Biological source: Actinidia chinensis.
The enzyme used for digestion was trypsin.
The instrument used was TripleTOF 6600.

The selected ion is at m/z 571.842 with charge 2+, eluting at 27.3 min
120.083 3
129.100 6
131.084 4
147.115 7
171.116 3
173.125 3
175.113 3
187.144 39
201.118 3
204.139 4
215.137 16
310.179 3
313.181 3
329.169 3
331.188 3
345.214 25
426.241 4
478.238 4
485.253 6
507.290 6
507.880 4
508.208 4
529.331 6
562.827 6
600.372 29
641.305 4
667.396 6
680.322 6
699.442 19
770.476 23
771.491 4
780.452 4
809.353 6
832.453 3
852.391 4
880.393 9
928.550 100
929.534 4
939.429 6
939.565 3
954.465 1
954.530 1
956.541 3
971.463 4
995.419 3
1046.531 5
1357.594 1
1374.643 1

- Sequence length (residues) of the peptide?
  Residue count: 12.

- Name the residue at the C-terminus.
  The residue is lysine (K).

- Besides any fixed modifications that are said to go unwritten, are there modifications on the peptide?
  None to report.

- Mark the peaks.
  y1 (147.115) | a2 (187.144) | b2 (215.137) | y3 (345.214) | b5-18 (426.241) | y5 (529.331) | parent-18^2 (562.827) | y6 (600.372) | y7 (699.442) | y8 (770.476) | b9-18 (780.452) | y10 (928.550)

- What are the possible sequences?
  * TISAAVAAIPTK 0.99

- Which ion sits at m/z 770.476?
  At m/z 770.476: y8, corresponding to the last 8 residues (AVAAIPTK), charge 1+.

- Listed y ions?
  y1, y3, y5, y6, y7, y8 and y10.